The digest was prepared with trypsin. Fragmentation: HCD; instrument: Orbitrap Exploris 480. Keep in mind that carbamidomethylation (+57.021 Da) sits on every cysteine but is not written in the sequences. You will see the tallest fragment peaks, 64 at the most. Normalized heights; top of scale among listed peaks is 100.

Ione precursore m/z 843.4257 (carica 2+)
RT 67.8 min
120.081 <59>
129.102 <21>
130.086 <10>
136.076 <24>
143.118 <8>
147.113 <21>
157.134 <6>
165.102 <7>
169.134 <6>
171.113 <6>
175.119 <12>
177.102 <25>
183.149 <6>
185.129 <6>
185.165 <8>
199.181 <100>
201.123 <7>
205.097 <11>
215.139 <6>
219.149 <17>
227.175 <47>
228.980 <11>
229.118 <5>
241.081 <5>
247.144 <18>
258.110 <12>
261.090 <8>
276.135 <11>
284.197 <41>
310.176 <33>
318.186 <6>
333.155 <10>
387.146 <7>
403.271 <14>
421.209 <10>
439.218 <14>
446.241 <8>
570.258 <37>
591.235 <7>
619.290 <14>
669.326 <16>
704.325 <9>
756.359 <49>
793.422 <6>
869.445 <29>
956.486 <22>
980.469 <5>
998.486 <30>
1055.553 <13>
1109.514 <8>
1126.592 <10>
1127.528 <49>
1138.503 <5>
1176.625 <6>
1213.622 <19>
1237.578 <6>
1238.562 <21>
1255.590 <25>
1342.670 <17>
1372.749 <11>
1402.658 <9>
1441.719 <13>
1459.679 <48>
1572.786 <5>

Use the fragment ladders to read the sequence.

Charge 2+ and m/z 843.4257 put the neutral mass of the precursor at 1684.837 Da.

From the C-terminus, the y series, with water plus one proton (19.018) as its origin:
y1 147.113: +128.095 = K
y2 310.176: +163.063 = Y
y3 439.218: +129.042 = E
y4 570.258: +131.040 = M
y5 669.326: +99.068 = V
y6 756.359: +87.033 = S
y7 869.445: +113.086 = L/I
y8 998.486: +129.041 = E
y9 1127.528: +129.042 = E
y10 1255.590: +128.062 = Q
y11 1402.658: +147.068 = F
y12 1459.679: +57.021 = G
Remaining mass between the last y ion and MH+: 226.17 = a gap consistent with L/I + L/I

Take a proton (1.007) as the start and read the b series from the N-terminus:
b2 227.175: +226.168 = a gap consistent with L/I + L/I
b3 284.197: +57.022 = G

That gives [gap 226.168]GFQEELSVMEYK; these steps do not settle the rest. I and L are not distinguished.

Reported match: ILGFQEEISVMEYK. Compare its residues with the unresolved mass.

226.168 = IL (calculated 226.168)
Peptide mass: 1684.838 Da (calculated).

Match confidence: 0.99
Matched peaks:
147.11 y1+
310.18 y2+
439.22 y3+
570.26 y4+
669.33 y5+
756.36 y6+
869.45 y7+
998.49 y8+
1127.53 y9+
1255.59 y10+
1402.66 y11+
1459.68 y12+
227.18 b2+
284.20 b3+
129.10 y1-H2O+
130.09 y1-NH3+
421.21 y3-H2O+
980.47 y8-H2O+
1109.51 y9-H2O+
1237.58 y10-H2O+
1238.56 y10-NH3+
619.29 y10-H2O++
199.18 a2+
143.12 internal LG-CO
171.11 internal LG
177.10 internal GF-CO
201.12 internal IS
205.10 internal GF
258.11 internal QE
261.09 internal ME
276.14 internal FQ
333.16 internal GFQ
446.24 internal LGFQ
120.08 imm F
136.08 imm Y